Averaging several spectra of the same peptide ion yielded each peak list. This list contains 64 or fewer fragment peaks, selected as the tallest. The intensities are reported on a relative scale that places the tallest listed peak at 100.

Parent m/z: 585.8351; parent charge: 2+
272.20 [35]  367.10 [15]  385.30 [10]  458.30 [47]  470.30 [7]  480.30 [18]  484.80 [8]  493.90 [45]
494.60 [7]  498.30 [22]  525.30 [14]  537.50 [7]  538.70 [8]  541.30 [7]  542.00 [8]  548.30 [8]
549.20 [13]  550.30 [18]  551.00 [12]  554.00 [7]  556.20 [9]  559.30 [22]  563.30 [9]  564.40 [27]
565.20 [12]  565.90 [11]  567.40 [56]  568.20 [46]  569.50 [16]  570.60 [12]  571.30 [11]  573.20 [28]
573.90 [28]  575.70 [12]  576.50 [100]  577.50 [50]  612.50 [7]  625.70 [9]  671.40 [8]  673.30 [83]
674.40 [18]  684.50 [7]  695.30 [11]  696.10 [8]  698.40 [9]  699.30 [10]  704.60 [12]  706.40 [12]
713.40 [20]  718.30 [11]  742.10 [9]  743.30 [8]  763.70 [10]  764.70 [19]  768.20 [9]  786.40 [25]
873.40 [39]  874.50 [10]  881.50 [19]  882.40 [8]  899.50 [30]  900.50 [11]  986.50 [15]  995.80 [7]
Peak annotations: y2 = 272.20, y3 = 458.30, y5 = 673.30, y6 = 786.40, y7 = 873.40, y8 = 986.50, y8 2+ = 493.90, y9 2+ = 550.30, b4 = 385.30, b5 = 498.30, b7 = 713.40, b8 = 899.50, y9-H2O 2+ = 541.30, b5-H2O = 480.30, b6-H2O = 567.40, b7-H2O = 695.30, b8-H2O = 881.50, a5 = 470.30, p-H2O 2+ = 576.50, y5 iso1 = 674.40, y7 iso1 = 874.50, b8 iso1 = 900.50
Peptide call: ALLSLSQWPR
Confidence: secure, 99%
Mods: none
Molecular formula: C54H87N15O14
Matched intensity: 53%
Bond coverage: 7 of 9
Species: Schizosaccharomyces pombe
Order taken from the database: S6-Q7, P9-R10

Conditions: organism=Schizosaccharomyces pombe. The spectra were recorded with CID fragmentation. Expect fragment mass errors of up to 0.5 m/z.